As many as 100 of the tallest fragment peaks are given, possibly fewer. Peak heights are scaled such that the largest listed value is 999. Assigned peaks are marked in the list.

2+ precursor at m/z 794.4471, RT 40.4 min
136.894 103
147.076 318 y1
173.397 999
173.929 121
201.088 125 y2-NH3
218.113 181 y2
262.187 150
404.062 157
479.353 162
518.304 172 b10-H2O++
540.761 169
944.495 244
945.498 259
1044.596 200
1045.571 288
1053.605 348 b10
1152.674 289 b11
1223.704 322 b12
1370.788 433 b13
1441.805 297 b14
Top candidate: VREVLGQASLVAFAQ
ID confidence: good
Formula: C71H118N20O21
Monoisotopic mass: 1586.8780 Da
Mass error: +1.0 ppm
Share of listed intensity explained: 47%
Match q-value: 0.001
From protein: Elongation factor Ts (tsf, A0A0D8FVW0)
Residues: 246-260
Measured neutral mass: 1586.880 Da
Stretches of unproven order: V1-L10

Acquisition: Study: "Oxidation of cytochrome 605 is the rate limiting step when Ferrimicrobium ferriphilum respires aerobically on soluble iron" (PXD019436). The origin of the sample is Ferrimicrobium acidiphilum DSM 19497. Sample conditions: run type: fraction series; strain: DSM 19497; material: cells; fraction: basic reverse phase fraction 02. Digested with trypsin. The instrument was Orbitrap Fusion, and the fragmentation method was HCD.